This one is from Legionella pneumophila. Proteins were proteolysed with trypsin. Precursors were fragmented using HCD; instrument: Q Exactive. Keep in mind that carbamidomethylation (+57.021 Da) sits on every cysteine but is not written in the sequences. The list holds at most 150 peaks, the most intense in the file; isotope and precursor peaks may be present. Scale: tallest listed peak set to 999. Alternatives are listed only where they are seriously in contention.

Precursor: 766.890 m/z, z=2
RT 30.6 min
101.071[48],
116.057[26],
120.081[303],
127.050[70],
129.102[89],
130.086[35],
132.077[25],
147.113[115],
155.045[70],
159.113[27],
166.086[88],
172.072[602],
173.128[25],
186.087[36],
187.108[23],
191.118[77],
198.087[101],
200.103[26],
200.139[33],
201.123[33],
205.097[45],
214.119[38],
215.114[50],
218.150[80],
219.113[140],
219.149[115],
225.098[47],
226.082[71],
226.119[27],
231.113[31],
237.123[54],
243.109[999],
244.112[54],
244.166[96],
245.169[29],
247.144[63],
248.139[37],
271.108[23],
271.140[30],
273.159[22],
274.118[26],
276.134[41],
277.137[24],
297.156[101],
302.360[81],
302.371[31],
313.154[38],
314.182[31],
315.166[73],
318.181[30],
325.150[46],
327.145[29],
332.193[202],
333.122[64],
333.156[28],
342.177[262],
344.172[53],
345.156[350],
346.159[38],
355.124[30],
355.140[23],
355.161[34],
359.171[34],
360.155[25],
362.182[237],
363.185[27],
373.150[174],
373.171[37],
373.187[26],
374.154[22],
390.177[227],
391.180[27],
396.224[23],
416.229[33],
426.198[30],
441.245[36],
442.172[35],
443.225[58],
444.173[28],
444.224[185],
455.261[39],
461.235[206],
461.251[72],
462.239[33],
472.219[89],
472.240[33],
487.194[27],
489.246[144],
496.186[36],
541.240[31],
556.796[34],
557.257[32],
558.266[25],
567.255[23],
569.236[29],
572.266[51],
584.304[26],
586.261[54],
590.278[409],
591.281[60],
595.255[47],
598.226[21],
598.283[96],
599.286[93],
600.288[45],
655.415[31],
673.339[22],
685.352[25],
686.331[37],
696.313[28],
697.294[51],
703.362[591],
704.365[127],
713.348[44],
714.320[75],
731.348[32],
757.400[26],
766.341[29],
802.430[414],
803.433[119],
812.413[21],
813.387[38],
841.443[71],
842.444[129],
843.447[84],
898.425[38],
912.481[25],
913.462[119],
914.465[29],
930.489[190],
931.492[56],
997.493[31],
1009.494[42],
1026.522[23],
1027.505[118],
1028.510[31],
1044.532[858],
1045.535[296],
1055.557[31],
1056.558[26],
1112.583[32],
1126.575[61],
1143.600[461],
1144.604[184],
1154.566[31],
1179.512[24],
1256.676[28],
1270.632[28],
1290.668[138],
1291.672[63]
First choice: GNAFVNQVIEENAK - confident
Modifications: none; Calculated monoisotopic mass: 1531.7631 Da; Explained intensity: 73%; Cleavages seen: 12 of 13
Assigned peaks: 101.071 [imm. Q], 120.081 [imm. F], 129.102 [y1-H2O], 130.086 [y1-NH3], 147.113 [y1], 155.045 [b2-NH3], 172.072 [b2], 186.087 [internal NA], 191.118 [internal AF-CO], 200.139 [y2-H2O], 201.123 [y2-NH3], 214.119 [internal VN], 215.114 [a3], 218.150 [y2], 219.113 [internal AF], 219.149 [internal FV-CO], 225.098 [b3-H2O], 226.082 [b3-NH3], 243.109 [b3], 244.112 [b3 isotope], 247.144 [internal FV], 314.182 [y3-H2O], 315.166 [y3-NH3], 318.181 [internal AFV], 332.193 [y3], 333.156 [internal NAF], 342.177 [internal VNQ], 362.182 [a4], 363.185 [a4 isotope], 373.150 [b4-NH3], 374.154 [b4-NH3 isotope], 390.177 [b4], 391.180 [b4 isotope], 441.245 [internal VNQV], 443.225 [y4-H2O], 444.173 [internal EENA], 455.261 [internal NQVI], 461.235 [y4], 461.251 [a5], 462.239 [y4 isotope], 472.219 [b5-NH3], 489.246 [b5], 572.266 [y5-H2O], 586.261 [b6-NH3], 590.278 [y5], 591.281 [y5 isotope], 685.352 [y6-H2O], 686.331 [y6-NH3], 703.362 [y6], 704.365 [y6 isotope], 714.320 [b7-NH3], 731.348 [b7], 802.430 [y7], 803.433 [y7 isotope], 812.413 [b8-H2O], 813.387 [b8-NH3], 912.481 [y8-H2O], 913.462 [y8-NH3], 914.465 [y8-NH3 isotope], 930.489 [y8], 931.492 [y8 isotope], 1026.522 [y9-H2O], 1027.505 [y9-NH3], 1028.510 [y9-NH3 isotope], 1044.532 [y9], 1045.535 [y9 isotope], 1126.575 [y10-NH3], 1143.600 [y10], 1144.604 [y10 isotope], 1290.668 [y11], 1291.672 [y11 isotope]